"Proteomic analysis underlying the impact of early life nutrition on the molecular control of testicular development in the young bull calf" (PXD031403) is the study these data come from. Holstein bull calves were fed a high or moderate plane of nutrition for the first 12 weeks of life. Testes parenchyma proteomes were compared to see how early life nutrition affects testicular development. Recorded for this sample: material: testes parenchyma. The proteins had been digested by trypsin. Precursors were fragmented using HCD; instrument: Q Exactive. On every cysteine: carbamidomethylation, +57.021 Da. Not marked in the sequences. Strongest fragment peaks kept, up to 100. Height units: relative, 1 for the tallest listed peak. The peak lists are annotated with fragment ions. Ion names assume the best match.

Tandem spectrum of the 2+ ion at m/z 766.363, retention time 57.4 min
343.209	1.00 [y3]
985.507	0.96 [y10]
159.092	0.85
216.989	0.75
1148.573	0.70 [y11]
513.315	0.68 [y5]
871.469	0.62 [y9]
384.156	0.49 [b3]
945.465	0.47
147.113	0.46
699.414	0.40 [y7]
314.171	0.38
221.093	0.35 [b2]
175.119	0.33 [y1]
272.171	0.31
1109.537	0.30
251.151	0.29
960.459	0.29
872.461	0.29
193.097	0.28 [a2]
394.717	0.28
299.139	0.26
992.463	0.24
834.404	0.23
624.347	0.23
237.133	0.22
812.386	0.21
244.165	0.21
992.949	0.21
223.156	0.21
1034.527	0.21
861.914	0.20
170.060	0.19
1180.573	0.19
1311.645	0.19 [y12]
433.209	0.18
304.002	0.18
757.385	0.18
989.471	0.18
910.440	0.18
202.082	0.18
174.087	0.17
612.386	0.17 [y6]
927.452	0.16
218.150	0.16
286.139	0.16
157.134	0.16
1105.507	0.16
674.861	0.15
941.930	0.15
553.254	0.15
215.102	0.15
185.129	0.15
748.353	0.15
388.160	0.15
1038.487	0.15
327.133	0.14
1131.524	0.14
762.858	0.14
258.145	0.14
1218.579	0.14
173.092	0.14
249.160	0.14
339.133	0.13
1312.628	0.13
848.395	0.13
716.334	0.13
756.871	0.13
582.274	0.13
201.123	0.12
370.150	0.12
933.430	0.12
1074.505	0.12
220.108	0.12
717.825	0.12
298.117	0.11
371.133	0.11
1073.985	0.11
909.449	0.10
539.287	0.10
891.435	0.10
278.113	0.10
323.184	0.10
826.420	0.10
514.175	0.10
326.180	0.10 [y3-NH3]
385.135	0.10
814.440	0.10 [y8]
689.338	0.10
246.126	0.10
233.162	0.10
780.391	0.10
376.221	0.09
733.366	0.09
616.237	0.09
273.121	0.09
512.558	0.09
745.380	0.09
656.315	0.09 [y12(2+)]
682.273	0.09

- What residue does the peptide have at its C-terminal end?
  R (arginine).

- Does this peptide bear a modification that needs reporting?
  No modification to report.

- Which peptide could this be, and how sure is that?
  GYYYNGDSVGLPAR
Confidence: confident

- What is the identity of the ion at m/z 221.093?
  m/z 221.093 is b2: the first 2 residues (GY), charge 1+.

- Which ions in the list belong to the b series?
  b2 and b3.

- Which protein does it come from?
  Ubiquitin-like modifier-activating enzyme ATG7 (ATG7, A0AAA9T663), residues 49 to 62.

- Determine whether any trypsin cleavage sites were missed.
  No missed sites.